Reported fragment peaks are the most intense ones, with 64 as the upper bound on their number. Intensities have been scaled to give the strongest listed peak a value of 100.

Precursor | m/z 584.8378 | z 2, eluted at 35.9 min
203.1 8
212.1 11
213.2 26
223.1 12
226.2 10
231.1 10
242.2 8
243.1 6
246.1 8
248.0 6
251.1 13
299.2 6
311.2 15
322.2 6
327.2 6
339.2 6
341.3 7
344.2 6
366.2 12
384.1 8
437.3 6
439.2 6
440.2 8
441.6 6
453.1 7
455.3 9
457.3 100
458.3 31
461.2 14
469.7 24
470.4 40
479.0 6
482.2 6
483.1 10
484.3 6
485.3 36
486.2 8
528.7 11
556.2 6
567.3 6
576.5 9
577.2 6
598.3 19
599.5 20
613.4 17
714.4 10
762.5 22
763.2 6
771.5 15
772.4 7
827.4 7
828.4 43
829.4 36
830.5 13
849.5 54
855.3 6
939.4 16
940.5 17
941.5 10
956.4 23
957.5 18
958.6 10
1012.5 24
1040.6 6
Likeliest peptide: VLQGGTGVPNVK, 0.99
Mods: none
Calculated mass: 1167.6612 Da
Mass error: -0.1 ppm
Backbone bonds with an ion: 6 of 11
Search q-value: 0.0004
Peaks accounted for:
| m/z | ion |
|---|---|
| 213.2 | b2 |
| 246.1 | y2 |
| 341.3 | b3 |
| 437.3 | b5-18 |
| 439.2 | y4-18 |
| 440.2 | y4-17 |
| 455.3 | b5 |
| 457.3 | y4 |
| 458.3 | y4 13C |
| 479.0 | y10^2+ |
| 613.4 | y6 or b7 |
| 714.4 | y7 |
| 771.5 | y8 |
| 772.4 | y8 13C |
| 828.4 | y9 |
| 956.4 | y10 |

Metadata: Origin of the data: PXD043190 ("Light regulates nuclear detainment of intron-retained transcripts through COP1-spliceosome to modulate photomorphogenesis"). The biological source of the sample is Arabidopsis thaliana. Digestion was done with trypsin. For these measurements the instrument was Orbitrap Fusion and fragmentation was done by HCD. MS2 resolution: low (0.5 m/z tolerance).